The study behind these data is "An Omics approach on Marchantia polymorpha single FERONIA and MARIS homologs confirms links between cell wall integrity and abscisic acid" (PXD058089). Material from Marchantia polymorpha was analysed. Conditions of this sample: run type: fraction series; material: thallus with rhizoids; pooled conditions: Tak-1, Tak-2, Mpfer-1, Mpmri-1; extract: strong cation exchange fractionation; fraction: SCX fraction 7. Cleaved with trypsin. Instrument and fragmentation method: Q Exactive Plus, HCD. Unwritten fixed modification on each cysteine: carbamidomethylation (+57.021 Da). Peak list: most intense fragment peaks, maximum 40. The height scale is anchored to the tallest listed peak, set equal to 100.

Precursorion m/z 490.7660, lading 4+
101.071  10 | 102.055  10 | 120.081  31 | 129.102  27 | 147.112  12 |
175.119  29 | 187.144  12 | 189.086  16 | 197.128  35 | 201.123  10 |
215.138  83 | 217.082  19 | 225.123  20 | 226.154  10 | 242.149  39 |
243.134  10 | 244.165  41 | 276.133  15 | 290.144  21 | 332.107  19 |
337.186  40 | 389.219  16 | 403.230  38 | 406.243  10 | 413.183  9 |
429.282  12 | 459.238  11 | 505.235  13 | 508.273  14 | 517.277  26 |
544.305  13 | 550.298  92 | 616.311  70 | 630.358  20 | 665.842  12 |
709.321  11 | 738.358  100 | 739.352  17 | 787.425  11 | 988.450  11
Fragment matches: [(147.11, "y1 +K"), (244.17, "y2 +P"), (429.28, "y4 +GK"), (544.31, "y5 +N[Deamidated]"), (787.43, "y7 +DK"), (508.27, "y9²⁺ +DL"), (616.31, "y11²⁺ +SE"), (665.84, "y12²⁺ +V"), (242.15, "b2 +IQ"), (389.22, "b3 +F"), (517.28, "b4 +Q"), (630.36, "b5 +L"), (129.10, "y1-H2O"), (226.15, "y2-H2O"), (225.12, "b2-NH3"), (332.11, "internal SED"), (101.07, "imm Q"), (102.06, "imm E"), (120.08, "imm F")]
Rank 1: IQFQLVSEDLDKN[Deamidated]GKPK
Assignment confidence: confident, 99%
Modifications: deamidation on N13 | Calculated monoisotopic mass: 1959.0313 Da | Precursor mass error: +1.8 ppm | Intensity explained: 41% | Order not shown by the fragments: I1-Q2, S7-E8, D9-L10, D11-K12, G14-K15